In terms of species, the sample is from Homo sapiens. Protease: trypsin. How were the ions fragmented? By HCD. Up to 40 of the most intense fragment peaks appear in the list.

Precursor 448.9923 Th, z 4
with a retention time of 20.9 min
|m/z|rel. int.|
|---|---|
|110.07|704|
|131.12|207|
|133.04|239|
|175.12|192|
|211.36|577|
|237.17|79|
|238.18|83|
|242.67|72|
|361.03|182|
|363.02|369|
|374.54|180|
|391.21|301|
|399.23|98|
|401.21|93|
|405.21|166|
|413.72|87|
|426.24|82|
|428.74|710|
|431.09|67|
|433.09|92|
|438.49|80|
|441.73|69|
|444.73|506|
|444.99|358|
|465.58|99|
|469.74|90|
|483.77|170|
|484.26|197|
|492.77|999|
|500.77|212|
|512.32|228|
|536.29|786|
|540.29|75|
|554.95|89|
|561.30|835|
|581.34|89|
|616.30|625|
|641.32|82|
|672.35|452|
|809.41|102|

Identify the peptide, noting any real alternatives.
{"LRELC(+57.02)HQWLRPER": 0.99}

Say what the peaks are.
- 110.07: imm(H)
- 133.04: imm(C(cam))
- 175.12: y1
- 374.54: y8+++
- 399.23: b3
- 401.21: y3
- 405.21: b6++
- 428.74: y6++
- 444.73: p-NH3++++
- 444.99: p-NH3++++ iso1
- 483.77: y7-H2O++
- 484.26: y7-NH3++
- 492.77: y7++
- 512.32: b4
- 561.30: y8++
- 641.32: y9++
- 672.35: b5
- 809.41: b6